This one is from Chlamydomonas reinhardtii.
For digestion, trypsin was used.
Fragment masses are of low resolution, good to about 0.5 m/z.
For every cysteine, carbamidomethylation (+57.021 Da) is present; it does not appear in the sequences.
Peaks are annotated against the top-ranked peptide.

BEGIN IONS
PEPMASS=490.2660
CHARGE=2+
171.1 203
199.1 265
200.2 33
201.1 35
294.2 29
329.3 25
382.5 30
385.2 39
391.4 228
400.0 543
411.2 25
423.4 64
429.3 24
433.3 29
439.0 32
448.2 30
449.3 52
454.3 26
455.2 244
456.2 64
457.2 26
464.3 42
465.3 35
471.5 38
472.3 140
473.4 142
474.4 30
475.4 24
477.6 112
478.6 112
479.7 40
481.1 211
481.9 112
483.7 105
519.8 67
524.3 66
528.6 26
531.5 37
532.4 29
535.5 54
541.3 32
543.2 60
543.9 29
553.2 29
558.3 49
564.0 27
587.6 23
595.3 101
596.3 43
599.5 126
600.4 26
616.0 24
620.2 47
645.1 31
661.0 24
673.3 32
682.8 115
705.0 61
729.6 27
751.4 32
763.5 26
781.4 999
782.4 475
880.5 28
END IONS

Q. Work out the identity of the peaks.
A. y2 +FK = 294.2 | y4 +TE = 524.3 | y5 +A = 595.3 | y6 +W = 781.4 | y6^2 = 391.4 | y7 +V = 880.5 | b2 +VV = 199.1 | b3 +W = 385.2 | a2 = 171.1 | p-18^2 = 481.1 | y5+i = 596.3 | y6+i = 782.4

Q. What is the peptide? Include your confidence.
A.
  VVWATEFK | 99%

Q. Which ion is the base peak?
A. m/z 781.4: y6, the last 6 residues (WATEFK), charge 1+.

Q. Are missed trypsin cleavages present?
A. No missed cleavages.

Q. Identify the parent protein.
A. NAD(+) kinase (CHLRE_10g431650v5, A0A2K3D9W9), residues 79 to 86.